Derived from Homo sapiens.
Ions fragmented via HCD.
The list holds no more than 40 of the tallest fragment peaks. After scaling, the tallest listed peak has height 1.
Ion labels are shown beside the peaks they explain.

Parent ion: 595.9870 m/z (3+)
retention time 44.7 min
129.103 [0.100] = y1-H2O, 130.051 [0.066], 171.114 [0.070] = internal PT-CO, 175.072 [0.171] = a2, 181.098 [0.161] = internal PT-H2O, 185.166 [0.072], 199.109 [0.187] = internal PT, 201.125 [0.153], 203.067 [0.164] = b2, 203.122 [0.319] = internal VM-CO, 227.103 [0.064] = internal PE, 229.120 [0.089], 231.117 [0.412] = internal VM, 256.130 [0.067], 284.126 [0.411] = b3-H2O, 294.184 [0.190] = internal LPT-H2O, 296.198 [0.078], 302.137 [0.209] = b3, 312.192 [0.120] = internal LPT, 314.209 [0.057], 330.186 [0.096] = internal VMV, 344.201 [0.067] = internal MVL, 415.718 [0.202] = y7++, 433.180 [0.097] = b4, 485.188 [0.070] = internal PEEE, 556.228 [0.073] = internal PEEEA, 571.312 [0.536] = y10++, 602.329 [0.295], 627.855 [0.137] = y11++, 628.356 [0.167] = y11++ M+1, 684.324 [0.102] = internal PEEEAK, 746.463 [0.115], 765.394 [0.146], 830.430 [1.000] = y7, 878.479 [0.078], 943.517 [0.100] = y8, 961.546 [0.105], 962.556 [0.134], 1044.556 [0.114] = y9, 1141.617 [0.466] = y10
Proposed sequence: DSVMVLPTIPEEEAKK
Estimated confidence: 99%
Mods: none | Monoisotopic mass: 1784.9230 Da | Error: +9.0 ppm | Explained intensity: 80% | Backbone bonds with an ion: 8 of 15 | Taxon: Homo sapiens